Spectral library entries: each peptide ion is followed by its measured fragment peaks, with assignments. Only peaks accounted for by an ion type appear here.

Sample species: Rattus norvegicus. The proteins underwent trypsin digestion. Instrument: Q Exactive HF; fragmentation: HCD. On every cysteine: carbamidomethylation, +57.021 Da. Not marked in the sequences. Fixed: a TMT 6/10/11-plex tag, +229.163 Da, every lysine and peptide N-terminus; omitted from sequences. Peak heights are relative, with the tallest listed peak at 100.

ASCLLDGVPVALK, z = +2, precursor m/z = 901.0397
[230.1704,76] whole tag
[301.2076,17] b1
[376.2759,100] y1
[388.2386,12] b2
[489.3605,21] y2
[548.2699,16] b3
[560.3973,23] y3
[661.3546,20] b4
[756.5200,87] y5
[774.4410,19] b5
[889.4656,55] b6
[892.0266,16] precursor-H2O(2+)
[892.5245,24] precursor-NH3(2+)
[912.6118,40] y7
[946.4871,24] b7
[1017.5649,13] a8
[1027.6355,14] y8
[1045.5582,52] b8
Probability: 99%